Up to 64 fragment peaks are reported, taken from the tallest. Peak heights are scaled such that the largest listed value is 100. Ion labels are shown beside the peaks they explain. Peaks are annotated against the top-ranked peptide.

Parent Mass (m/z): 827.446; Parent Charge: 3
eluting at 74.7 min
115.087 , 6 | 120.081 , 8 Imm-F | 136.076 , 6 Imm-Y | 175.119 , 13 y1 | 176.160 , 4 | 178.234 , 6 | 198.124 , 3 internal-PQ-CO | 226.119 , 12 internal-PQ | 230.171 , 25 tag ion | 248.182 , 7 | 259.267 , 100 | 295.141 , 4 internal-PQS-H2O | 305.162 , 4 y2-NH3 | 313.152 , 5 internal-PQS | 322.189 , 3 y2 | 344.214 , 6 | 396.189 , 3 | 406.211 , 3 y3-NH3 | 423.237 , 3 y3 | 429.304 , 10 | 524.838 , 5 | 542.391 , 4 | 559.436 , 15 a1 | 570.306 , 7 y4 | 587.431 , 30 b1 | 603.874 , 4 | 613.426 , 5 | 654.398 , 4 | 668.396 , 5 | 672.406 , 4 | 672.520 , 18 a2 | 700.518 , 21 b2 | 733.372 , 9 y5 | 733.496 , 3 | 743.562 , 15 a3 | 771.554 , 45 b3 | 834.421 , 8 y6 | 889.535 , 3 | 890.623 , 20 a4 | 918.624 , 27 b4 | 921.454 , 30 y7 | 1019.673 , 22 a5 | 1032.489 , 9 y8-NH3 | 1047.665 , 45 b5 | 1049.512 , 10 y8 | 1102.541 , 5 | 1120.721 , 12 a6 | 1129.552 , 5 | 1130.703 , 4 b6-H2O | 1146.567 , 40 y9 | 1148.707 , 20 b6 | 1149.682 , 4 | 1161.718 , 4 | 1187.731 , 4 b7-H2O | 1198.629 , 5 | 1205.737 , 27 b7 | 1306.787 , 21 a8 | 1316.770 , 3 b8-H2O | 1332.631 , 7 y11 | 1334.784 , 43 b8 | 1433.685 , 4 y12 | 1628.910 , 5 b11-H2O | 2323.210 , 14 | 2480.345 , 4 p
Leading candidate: [TMT6plex]-K[TMT6plex]IAFETGEPQSTYFTFR, probability 99%
Cleavages seen: 16 of 16; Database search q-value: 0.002; Protein's organism: Bacillus subtilis; Cleavage: one end was not made by the enzyme

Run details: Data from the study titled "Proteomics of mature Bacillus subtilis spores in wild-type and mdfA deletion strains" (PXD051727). The sample was prepared from Bacillus subtilis PY79. Experimental condition: strain: PY79; material: mature spores; extract: high pH reversed-phase peptide fraction; fraction: 6. Digestion enzyme: trypsin. Mass spectrometer: Orbitrap Fusion.